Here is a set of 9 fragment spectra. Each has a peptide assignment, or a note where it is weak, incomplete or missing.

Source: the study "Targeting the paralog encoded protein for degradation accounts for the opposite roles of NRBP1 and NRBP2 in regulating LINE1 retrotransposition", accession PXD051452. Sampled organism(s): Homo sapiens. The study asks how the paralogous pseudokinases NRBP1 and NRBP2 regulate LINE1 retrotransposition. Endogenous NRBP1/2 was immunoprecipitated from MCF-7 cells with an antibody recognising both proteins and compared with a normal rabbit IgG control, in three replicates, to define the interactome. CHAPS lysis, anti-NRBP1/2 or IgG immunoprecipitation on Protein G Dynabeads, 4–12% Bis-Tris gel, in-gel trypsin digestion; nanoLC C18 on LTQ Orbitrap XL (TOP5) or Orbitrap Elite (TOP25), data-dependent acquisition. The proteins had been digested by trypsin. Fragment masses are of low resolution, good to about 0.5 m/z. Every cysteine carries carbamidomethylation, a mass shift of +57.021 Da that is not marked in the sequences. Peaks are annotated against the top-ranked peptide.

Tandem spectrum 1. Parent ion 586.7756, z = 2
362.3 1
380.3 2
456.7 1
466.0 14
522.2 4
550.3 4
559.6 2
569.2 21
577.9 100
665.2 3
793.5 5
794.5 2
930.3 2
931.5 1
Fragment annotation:
  550.3 y4
  665.2 y5 +D
  793.5 y6 +Q
  466.0 y7 2+ +H
  522.2 y8 2+ +I
  380.3 b3 +EIH
  362.3 b3-H2O
  577.9 precursor-H2O 2+
  794.5 y6 iso1
What it could be:
1. EIHQDW[+3.9949]ANR (highly likely)
Calculated monoisotopic mass: 1171.5370 Da | Precursor error: -0.3 ppm | Bonds covered: 5 of 8 | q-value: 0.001 | Neutral mass: 1171.537 Da | Order taken from the database: W6-R9

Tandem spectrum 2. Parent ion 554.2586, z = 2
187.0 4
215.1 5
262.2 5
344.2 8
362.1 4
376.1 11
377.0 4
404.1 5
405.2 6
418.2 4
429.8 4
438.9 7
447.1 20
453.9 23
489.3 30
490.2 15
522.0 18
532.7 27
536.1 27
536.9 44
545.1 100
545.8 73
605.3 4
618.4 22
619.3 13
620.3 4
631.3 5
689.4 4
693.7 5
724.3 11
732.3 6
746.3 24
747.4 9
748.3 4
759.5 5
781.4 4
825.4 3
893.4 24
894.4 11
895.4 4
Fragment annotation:
  262.2 y2 +SR
  376.1 y3 +N
  489.3 y4 +L
  618.4 y5 +E
  746.3 y6 +Q
  893.4 y7 +M[+15.9949]
  447.1 y7 2+
  215.1 b2 +[+26.0157]-ST
  362.1 b3 +M[+15.9949]
  732.3 b6 +QEL
  344.2 b3-H2O
  187.0 a2
  545.1 precursor-H2O 2+
  377.0 y3 iso1
  747.4 y6 iso1
  894.4 y7 iso1
What it could be:
1. [+26.0157]-STM[+15.9949]QELNSR (highly likely)
Calculated monoisotopic mass: 1106.5026 Da | Precursor error: +0.0 ppm | Bonds covered: 6 of 8 | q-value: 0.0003 | Neutral mass: 1106.503 Da | Order taken from the database: S1-T2, S8-R9

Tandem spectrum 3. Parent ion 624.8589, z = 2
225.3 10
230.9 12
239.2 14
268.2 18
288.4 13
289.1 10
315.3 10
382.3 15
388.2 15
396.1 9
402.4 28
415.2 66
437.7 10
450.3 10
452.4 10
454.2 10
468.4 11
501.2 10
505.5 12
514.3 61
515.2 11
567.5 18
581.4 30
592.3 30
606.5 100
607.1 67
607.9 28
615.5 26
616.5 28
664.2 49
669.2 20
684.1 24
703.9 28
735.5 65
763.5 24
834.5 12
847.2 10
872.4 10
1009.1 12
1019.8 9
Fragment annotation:
  402.4 y3 +LNR
  735.5 y6 +LGY
  834.5 y7 +V
  230.9 b2 +[+26.0157]-FG
  415.2 b4 +IA
  514.3 b5 +V
  515.2 b5 iso1
What it could be:
1. [+26.0157]-FGIAVLGYLNR (highly likely)
Calculated monoisotopic mass: 1247.7026 Da | Precursor error: +0.5 ppm | Bonds covered: 4 of 10 | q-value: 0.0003 | Neutral mass: 1247.703 Da | Order taken from the database: F1-G2, I3-A4, L6-Y8, L9-R11

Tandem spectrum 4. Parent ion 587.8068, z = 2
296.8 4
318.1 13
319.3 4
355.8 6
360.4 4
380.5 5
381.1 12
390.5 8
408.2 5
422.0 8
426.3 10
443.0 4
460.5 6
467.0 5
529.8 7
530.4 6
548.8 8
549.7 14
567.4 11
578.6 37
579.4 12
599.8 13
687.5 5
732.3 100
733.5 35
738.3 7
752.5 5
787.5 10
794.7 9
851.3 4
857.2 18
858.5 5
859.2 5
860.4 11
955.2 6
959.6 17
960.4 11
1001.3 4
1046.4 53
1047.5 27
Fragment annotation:
  318.1 y2 +E[+14.0157]R
  732.3 y6
  860.4 y7 +Q
  959.6 y8 +V
  1046.4 y9 +S
  426.3 b4-NH3
  578.6 precursor-H2O 2+
  733.5 y6 iso1
  960.4 y8 iso1
  1047.5 y9 iso1
What it could be:
1. KSVQPTSEE[+14.0157]R (highly likely)
Calculated monoisotopic mass: 1173.5990 Da | Precursor error: +0.1 ppm | Bonds covered: 5 of 9 | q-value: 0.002 | Neutral mass: 1173.599 Da | Order taken from the database: P5-E8, E9-R10

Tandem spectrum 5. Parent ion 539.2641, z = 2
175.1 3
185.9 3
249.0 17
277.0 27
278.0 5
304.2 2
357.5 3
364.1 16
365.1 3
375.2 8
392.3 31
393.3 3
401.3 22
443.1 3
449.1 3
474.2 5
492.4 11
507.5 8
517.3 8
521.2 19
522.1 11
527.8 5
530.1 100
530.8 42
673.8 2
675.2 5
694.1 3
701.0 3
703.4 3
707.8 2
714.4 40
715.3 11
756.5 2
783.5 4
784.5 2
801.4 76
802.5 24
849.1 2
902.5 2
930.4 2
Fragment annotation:
  175.1 y1 +R
  304.2 y2 +E
  375.2 y3 +A
  474.2 y4 +V
  714.4 y6 +PE[+14.0157]
  801.4 y7 +S
  401.3 y7 2+
  930.4 y8 +E
  277.0 b2 +FE
  364.1 b3 +S
  703.4 b6 +PE[+14.0157]V
  783.5 y7-H2O
  392.3 y7-H2O 2+
  443.1 b4-H2O
  249.0 a2
  530.1 precursor-H2O 2+
  365.1 b3 iso1
  715.3 y6 iso1
  802.5 y7 iso1
What it could be:
1. FESPE[+14.0157]VAER (highly likely)
Calculated monoisotopic mass: 1076.5138 Da | Precursor error: -0.2 ppm | Bonds covered: 7 of 8 | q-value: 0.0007 | Neutral mass: 1076.514 Da | Order taken from the database: P4-E5

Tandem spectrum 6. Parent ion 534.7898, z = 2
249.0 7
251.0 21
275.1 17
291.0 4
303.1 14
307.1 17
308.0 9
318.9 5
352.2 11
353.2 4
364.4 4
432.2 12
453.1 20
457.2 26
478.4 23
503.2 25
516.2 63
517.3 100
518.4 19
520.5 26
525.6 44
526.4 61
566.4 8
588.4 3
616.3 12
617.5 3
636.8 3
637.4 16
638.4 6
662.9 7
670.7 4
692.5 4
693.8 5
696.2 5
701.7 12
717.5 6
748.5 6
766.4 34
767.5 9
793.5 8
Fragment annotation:
  352.2 y3 +PVH
  453.1 y4 +T
  566.4 y5 +L
  637.4 y6 +A
  766.4 y7 +E
  303.1 b2 +[+26.0157]-LY
  432.2 b3 +E
  503.2 b4 +A
  616.3 b5 +L
  717.5 b6 +T
  748.5 y7-H2O
  275.1 a2
  588.4 a5
  525.6 precursor-H2O 2+
  638.4 y6 iso1
  767.5 y7 iso1
What it could be:
1. [+26.0157]-LYEALTPVH (more likely than not)
Neutral mass: 1067.565 Da

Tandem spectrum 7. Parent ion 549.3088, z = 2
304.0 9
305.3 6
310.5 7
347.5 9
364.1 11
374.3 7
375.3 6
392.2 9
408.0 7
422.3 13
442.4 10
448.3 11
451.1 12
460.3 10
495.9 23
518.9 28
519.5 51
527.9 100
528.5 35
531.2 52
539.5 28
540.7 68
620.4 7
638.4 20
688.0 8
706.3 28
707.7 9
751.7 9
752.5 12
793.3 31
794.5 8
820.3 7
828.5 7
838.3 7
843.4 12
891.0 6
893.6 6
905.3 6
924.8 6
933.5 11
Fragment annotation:
  347.5 y3 +SIK
  460.3 y4 +I
  706.3 y6 +FV
  843.4 y7 +H
  422.3 y7 2+
  451.1 y8 2+ +G
  392.2 b4
  539.5 b5 +F
  638.4 b6 +V
  751.7 b7 +I
  374.3 b4-H2O
  620.4 b6-H2O
  933.5 b9-H2O
  364.1 a4
  540.7 precursor-H2O 2+
What it could be:
1. [+26.0157]-NGGHFVISIK (more likely than not)
Neutral mass: 1096.603 Da

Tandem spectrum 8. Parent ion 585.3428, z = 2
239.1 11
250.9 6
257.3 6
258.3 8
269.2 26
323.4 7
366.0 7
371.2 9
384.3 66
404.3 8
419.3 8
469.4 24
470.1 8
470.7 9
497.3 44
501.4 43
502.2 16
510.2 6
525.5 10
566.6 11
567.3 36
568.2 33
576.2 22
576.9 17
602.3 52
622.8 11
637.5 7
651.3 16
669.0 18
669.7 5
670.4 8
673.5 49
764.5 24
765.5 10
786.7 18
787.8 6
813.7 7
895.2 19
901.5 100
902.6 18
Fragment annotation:
  501.4 y4
  602.3 y5 +T
  673.5 y6 +A
  786.7 y7 +L
  901.5 y8 +D
  269.2 b2 +[+26.0157]-LE
  384.3 b3 +D
  497.3 b4 +L
  257.3 y2-H2O
  258.3 y2-NH3
  371.2 y3-NH3
  366.0 b3-H2O
  651.3 b6-H2O
  764.5 b7-H2O
  469.4 a4
  576.2 precursor-H2O 2+
  765.5 b7-H2O iso1
  787.8 y7 iso1
  902.6 y8 iso1
What it could be:
1. [+26.0157]-LEDLATLIQK (highly likely)
Calculated monoisotopic mass: 1168.6703 Da | Precursor error: +0.6 ppm | Bonds covered: 5 of 9 | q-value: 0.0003 | Neutral mass: 1168.671 Da | Order taken from the database: L1-E2, L7-K10

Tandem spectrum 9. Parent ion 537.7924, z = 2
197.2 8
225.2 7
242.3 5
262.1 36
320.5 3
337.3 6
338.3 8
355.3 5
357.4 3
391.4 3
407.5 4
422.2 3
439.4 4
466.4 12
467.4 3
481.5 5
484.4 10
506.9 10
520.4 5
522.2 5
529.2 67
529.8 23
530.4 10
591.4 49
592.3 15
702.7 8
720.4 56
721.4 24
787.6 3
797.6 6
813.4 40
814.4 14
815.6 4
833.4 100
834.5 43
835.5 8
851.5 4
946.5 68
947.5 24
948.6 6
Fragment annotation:
  262.1 y2 +SR
  391.4 y3 +E
  591.4 y5 +GE[+14.0157]
  720.4 y6 +E
  833.4 y7 +L
  946.5 y8 +L
  242.3 b2 +KL
  355.3 b3 +L
  484.4 b4 +E
  813.4 b7 +GE[+14.0157]E
  225.2 b2-NH3
  337.3 b3-H2O
  338.3 b3-NH3
  466.4 b4-H2O
  529.2 precursor-H2O 2+
  592.3 y5 iso1
  721.4 y6 iso1
  814.4 b7 iso1
  834.5 y7 iso1
  947.5 y8 iso1
What it could be:
1. KLLEGE[+14.0157]ESR (about even)
2. KLLEGEE[+14.0157]SR (less likely)
The site of the modification is ambiguous.
Neutral mass: 1073.570 Da